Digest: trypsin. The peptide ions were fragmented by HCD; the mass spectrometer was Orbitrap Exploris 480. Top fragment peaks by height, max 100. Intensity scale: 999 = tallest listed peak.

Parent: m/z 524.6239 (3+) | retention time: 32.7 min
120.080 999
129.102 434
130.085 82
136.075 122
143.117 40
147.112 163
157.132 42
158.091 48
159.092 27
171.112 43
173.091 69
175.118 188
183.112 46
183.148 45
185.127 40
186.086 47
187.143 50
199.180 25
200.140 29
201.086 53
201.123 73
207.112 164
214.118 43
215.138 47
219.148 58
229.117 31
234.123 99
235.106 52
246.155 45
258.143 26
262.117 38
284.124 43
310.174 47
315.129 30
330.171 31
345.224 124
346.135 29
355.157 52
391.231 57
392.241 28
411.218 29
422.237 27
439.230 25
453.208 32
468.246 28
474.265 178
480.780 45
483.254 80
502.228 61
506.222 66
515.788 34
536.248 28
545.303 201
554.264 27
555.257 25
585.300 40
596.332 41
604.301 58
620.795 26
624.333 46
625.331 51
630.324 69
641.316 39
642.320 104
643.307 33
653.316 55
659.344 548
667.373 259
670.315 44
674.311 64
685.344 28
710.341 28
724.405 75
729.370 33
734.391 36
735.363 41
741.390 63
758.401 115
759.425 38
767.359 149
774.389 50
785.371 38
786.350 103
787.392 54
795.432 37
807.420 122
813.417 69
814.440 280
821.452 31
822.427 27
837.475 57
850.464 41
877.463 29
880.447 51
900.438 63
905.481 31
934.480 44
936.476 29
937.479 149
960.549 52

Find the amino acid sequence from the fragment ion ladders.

Precursor record: m/z 524.6239 | charge 3+ | neutral mass 1570.850 Da.

y series, reading in from the C-terminus, initial value water plus a proton (19.018):
y1 175.118: +156.100 = R
y2 246.155: +71.037 = A
y3 345.224: +99.069 = V
y4 474.265: +129.041 = E
y5 545.303: +71.038 = A
y6 659.344: +114.041 = N
y7 758.401: +99.057 = V
y8 905.481: +147.080 = F
Gap from the last y ion to MH+: 666.38 = an unread stretch

b series, reading in from the N-terminus, initial value a proton (1.007):
b2 185.127: +184.120 = perhaps A + L/I (order unknown)
b 596.332: +411.205 = an unread stretch
b 667.373: +71.041 = A
b 814.440: +147.067 = F

Combined: [184.120][411.205]AFVNAEVAR. These steps give only the mass of each gap.

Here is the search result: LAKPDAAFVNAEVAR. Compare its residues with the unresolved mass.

184.120: LA, 184.121 by calculation
411.205: KPDA, 411.212 by calculation
Whole peptide: calculated 1570.847 Da, measured 1570.850.

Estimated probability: 99%
Fragment annotation: imm. F = 120.08, y6 = 659.34, b8 = 814.44, b7 = 667.37, y5 = 545.30, y1 = 175.12, y4 = 474.27, y3 = 345.22, y7 = 758.40, y6-17 = 642.32, internal-EV-28 = 201.12, internal-AE-28 = 173.09, y12^2 = 630.32, y7-17 = 741.39, internal-PDAAF = 502.23, internal-AE = 201.09, internal-PDAA = 355.16, y1-17 = 158.09, internal-NA = 186.09, y2 = 246.16, internal-VA = 171.11, internal-PDA = 284.12, internal-VN = 214.12, a2 = 157.13, b6 = 596.33, b2 = 185.13, internal-VA-28 = 143.12, y6^2 = 330.17, internal-EV = 229.12, y8 = 905.48, internal-NAE = 315.13, internal-AK = 200.14